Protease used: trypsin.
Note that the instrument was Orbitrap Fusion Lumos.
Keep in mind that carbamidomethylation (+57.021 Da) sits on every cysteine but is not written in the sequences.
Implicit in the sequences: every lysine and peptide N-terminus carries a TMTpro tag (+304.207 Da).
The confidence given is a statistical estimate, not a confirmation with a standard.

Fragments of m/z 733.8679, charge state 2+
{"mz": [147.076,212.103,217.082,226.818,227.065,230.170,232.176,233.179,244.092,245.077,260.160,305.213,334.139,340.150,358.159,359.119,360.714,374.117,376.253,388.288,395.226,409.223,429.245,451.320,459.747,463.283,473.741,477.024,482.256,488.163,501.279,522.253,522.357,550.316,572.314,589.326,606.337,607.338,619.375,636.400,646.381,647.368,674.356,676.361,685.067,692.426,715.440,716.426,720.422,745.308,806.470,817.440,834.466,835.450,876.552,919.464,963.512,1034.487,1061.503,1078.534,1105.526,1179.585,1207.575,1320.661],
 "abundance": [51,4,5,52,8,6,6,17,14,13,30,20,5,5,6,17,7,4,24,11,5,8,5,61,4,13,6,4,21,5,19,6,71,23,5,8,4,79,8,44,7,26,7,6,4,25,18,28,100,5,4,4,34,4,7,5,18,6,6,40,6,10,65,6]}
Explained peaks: 147.076 = y1 +Q | 260.160 = y2 +I | 376.253 = b1 +A | 463.283 = b2 +S | 550.316 = b3 +S | 607.338 = b4 +G | 720.422 = b5 +L | 834.466 = b6 +N | 963.512 = b7 +E | 1078.534 = b8 +D | 1207.575 = b9 +E | 1320.661 = b10 +I | 589.326 = b4-H2O | 817.440 = b6-NH3 | 1061.503 = b8-NH3 | 692.426 = a5 | 806.470 = a6 | 1179.585 = a9 | 217.082 = ED-CO internal | 227.065 = ED-H2O internal | 244.092 = NE internal | 245.077 = ED internal | 340.150 = DEI-H2O internal | 358.159 = DEI internal | 359.119 = NED internal | 374.117 = EDE internal | 488.163 = NEDE internal | 305.213 = cleaved tag
Putative peptide: ASSGLNEDEIQ, firm, 99%
Modified residues: only the fixed ones | Error: -0.6 ppm | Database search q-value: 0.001 | Precursor neutral mass: 1465.721 Da | Cleavage: one end was not made by the enzyme